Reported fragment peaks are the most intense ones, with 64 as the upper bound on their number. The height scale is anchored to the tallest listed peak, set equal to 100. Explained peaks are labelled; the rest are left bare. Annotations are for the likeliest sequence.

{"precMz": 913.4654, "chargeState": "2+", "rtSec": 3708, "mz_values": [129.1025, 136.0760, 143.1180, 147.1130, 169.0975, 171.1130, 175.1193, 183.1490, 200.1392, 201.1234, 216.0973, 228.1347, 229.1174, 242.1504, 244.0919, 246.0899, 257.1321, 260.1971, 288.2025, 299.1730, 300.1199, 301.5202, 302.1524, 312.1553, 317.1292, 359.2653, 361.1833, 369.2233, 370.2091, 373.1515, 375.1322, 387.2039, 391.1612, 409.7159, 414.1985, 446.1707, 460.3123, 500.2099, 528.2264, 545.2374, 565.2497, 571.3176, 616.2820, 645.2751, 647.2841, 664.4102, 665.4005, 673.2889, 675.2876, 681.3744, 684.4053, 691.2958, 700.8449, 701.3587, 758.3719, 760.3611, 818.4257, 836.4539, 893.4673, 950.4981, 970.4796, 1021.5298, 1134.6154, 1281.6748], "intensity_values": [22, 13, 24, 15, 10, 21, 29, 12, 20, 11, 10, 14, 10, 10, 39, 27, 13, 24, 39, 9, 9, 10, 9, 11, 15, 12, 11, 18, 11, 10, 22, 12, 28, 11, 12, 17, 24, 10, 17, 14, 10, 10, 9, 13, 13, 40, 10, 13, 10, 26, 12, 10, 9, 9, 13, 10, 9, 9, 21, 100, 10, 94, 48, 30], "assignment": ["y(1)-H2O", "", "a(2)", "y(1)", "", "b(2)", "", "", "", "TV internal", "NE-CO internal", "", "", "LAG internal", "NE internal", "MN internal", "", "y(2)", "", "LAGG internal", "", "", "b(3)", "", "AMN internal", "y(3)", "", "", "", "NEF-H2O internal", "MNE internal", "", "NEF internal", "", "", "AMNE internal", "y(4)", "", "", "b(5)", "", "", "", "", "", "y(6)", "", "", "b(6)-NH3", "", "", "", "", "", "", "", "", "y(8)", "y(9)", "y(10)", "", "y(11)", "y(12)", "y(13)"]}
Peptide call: VAMNEFLAGGGDGFTVLK (confident)
Chemical formula: C82H128N20O25S
Theoretical neutral mass: 1824.9080 Da
Error: +4.5 ppm
Cleavages seen: 13 of 17
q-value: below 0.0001
Observed mass: 1824.916 Da

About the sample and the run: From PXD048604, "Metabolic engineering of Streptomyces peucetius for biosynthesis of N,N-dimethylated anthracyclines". Sample organism: Streptomyces peucetius subsp. caesius. The digestion used trypsin. Precursors were fragmented using HCD; instrument: Q Exactive HF.